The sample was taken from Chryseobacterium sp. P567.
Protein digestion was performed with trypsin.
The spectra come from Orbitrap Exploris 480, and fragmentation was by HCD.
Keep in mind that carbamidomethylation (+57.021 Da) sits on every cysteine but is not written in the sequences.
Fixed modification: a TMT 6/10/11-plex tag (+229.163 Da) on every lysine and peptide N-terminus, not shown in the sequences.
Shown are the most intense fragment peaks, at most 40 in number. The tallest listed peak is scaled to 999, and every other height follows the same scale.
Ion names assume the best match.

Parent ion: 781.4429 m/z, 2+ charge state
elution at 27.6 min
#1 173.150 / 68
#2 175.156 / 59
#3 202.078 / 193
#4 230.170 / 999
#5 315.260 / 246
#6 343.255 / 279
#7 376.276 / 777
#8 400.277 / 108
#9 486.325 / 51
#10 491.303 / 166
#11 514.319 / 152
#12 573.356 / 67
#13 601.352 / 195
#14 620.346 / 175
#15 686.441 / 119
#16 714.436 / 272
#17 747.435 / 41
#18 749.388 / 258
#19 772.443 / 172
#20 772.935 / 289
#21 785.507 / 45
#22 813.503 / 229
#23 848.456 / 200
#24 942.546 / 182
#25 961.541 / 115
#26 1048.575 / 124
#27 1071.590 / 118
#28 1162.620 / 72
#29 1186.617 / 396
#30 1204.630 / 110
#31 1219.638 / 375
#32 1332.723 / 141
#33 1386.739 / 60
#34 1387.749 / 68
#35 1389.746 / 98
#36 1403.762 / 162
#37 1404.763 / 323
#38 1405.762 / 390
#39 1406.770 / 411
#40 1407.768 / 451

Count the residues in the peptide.
Length: 10 residues.

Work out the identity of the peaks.
230.170 [whole tag], 376.276 [y1], 1186.617 [b9], 1219.638 [y9], 772.935 [p-NH3²⁺], 343.255 [b1], 714.436 [b5], 749.388 [y4], 315.260 [a1], 813.503 [b6], 848.456 [y5], 601.352 [b4], 942.546 [b7], 620.346 [y3], 772.443 [p-H2O²⁺], 491.303 [y2], 514.319 [b3], 1048.575 [y7], 686.441 [a5], 1071.590 [b8], 961.541 [y6], 400.277 [b2], 1162.620 [y8], 573.356 [a4], 486.325 [a3], 785.507 [a6]

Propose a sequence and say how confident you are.
IGNSLVEEDK, 99%